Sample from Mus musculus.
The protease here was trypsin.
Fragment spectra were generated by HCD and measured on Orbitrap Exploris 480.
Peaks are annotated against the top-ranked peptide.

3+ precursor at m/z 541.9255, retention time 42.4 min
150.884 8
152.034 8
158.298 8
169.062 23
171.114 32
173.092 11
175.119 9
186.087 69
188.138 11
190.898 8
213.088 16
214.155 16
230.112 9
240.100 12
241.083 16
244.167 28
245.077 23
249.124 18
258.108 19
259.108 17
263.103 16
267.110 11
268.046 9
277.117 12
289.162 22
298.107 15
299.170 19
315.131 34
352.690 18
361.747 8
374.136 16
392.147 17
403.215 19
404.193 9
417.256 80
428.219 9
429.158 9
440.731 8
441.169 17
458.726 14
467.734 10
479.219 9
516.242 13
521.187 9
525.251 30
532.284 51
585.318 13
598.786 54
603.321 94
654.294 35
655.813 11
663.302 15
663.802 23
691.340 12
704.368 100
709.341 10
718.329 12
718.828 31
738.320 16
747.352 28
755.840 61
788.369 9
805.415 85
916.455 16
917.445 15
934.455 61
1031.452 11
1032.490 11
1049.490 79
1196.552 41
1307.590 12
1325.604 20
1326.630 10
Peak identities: b2 171.114; internal-TA 173.092; internal-GQ 186.087; internal-QE-CO 230.112; internal-QE-H2O 240.100; internal-DE 245.077; internal-EF-CO 249.124; internal-QE 258.108; internal-EF-H2O 259.108; internal-FD 263.103; internal-EF 277.117; b3 299.170; internal-GQE 315.131; y6++ 352.690; internal-EFD-H2O 374.136; internal-EFD 392.147; y7++ 403.215; y3 417.256; b4 428.219; y8-H2O++ 458.726; y8++ 467.734; y9-H2O++ 516.242; internal-EFDE 521.187; y9++ 525.251; y4 532.284; y5-H2O 585.318; y10++ 598.786; y5 603.321; y11-H2O++ 654.294; y11++ 663.302; y11++ 13C 663.802; y6 704.368; y12-H2O++ 718.329; y12-NH3++ 718.828; y13++ 755.840; y7 805.415; y8-H2O 916.455; y8-NH3 917.445; y8 934.455; y9 1049.490; y10 1196.552; y11-H2O 1307.590; y11 1325.604
Peptide call: LGQEFDETTADNRK
Estimated confidence: 0.99
Lower-ranked matches: nothing close
Chemical formula: C67H106N20O27; Theoretical neutral mass: 1622.7536 Da; Bond coverage: 11 of 13; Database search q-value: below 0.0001; Protein: Myelin P2 protein (Pmp2, P24526); Location: 67-80; Neutral mass: 1622.755 Da; Residues whose order the peaks leave open: N12-K14